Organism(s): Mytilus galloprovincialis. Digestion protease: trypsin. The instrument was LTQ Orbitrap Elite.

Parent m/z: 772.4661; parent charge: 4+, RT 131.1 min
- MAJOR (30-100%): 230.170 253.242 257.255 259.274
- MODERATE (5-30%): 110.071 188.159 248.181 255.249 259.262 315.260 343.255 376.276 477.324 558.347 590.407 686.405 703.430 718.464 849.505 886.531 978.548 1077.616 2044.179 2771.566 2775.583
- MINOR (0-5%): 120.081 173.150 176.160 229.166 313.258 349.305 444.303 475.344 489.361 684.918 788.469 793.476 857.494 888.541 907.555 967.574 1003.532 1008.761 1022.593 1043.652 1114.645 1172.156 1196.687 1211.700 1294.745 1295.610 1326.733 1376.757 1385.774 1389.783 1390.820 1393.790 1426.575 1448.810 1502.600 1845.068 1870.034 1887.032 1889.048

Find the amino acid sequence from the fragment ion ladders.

Precursor m/z 772.4661 at 4+ works out to 3085.835 Da neutral mass.

y ions in order from the C-terminus, measured from water plus a proton (19.018):
y1 376.276: +357.258 = K(+229.16)
y2 477.324: +101.048 = T
y3 590.407: +113.083 = L/I
y4 718.464: +128.057 = Q
y5 849.505: +131.041 = M
y6 978.548: +129.043 = E
y7 1077.616: +99.068 = V
y? 2044.179: +966.563 = residues left unassigned
Gap between the last y ion and the whole peptide (MH+): 1042.66 = residues left unassigned

Starting from a proton (1.007), the b series reads from the N-terminus:
b1 343.255: +342.248 = L/I with the terminal +229.16
b2 444.303: +101.048 = T
b3 558.347: +114.044 = N
b4 686.405: +128.058 = Q
b5 1043.652: +357.247 = K(+229.16)

Together the steps give [TMT6plex]-LTNQK[TMT6plex]<gap 966.563>VEMQLTK[TMT6plex], with each open stretch written as its mass. Each L may be isoleucine.

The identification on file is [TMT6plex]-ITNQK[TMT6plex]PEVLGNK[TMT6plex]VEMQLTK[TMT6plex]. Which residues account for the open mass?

The gap of 966.563 is PEVLGNK[TMT6plex], calculated 966.570.
Whole peptide: calculated 3085.834 Da, measured 3085.835.

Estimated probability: 0.99
Assignments: 230.17 whole tag; 376.28 y(1); 978.55 y(6); 1077.62 y(7); 849.51 y(5); 315.26 a(1); 477.32 y(2); 343.26 b(1); 2044.18 y(14); 590.41 y(3); 686.41 b(4); 718.46 y(4); 558.35 b(3); 1022.59 y(14)²⁺; 444.30 b(2); 1043.65 b(5); 684.92 b(8)²⁺